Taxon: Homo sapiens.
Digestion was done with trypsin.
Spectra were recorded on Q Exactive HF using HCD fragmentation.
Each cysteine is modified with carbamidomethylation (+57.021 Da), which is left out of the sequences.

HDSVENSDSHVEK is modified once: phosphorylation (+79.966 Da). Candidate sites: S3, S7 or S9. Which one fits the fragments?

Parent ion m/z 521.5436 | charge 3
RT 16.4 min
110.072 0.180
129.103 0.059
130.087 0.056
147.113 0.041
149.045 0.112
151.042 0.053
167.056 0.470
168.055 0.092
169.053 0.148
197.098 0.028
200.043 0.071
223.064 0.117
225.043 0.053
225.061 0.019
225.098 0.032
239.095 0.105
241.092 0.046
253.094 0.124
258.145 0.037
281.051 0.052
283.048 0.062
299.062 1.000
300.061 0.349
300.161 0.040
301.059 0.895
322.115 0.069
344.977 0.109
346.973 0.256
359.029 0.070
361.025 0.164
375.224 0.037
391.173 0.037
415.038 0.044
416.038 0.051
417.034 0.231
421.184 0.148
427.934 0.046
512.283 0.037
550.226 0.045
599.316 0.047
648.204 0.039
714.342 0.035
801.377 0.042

A modification at S3 accounts for b5 at 648.204 and y7 at 801.377, whereas one at S7 does not. Agreement with y5^2 at 300.161, y5 at 599.316 and y7 at 801.377 is found for S3 but not for S9. Answer: S3 (HDS[Phospho]VENSDSHVEK).

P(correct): 99%
Labelled peaks: y1 +K (147.113), y3 +VE (375.224), y4 +H (512.283), y5 +S (599.316), y5^2 (300.161), y6 +D (714.342), y7 +S (801.377), b2 +HD (253.094), b5 +S[Phospho]VE (648.204), y1-H2O (129.103), y1-NH3 (130.087), y2-H2O (258.145), b3-H3PO4 (322.115), b4-H3PO4 (421.184), b5-H3PO4 (550.226), a2 (225.098), immonium H (110.072)